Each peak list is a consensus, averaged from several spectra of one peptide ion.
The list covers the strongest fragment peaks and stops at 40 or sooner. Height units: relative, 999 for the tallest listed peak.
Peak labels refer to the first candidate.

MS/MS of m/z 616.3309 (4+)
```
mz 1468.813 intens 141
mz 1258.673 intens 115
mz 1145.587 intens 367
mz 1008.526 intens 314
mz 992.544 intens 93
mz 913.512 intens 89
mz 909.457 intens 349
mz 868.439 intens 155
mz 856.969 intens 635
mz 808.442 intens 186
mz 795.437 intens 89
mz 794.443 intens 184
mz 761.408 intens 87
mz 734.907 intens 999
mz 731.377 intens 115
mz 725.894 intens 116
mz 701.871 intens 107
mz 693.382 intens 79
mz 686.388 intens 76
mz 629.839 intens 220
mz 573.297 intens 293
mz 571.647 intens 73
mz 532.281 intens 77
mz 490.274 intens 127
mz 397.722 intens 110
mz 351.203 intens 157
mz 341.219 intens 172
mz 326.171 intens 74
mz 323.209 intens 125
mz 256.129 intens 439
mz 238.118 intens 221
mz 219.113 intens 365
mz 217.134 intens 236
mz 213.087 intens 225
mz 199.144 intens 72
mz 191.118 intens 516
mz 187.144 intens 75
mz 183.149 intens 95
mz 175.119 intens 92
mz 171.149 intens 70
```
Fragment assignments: y12²⁺ at 734.91, y14²⁺ at 856.97, a2 at 191.12, internal-PGT at 256.13, y9 at 1145.59, b2 at 219.11, y7 at 909.46, y8 at 1008.53, y9²⁺ at 573.30, y3-NH3²⁺ at 217.13, internal-PGT-H2O at 238.12, y10²⁺ at 629.84, y13²⁺ at 808.44, y12 at 1468.81, y12³⁺ at 490.27, y10 at 1258.67, y6²⁺ at 397.72, y17²⁺ at 992.54, y1 at 175.12, y15²⁺ at 913.51, y5 at 693.38, y11²⁺ at 686.39, y14³⁺ at 571.65
Potential peptides:
  AFYPGTLPFPLLHVDTGWKFR (firm, 99%)
PTMs: none | Chemical formula: C122H172N28O27 | Cleavages seen: 14 of 20 | Protein's organism: Escherichia coli | Order taken from the database: A1-F2, Y3-P4, G5-T6, G17-F20

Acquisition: Origin (species): Escherichia coli. Fragment ions were generated by HCD.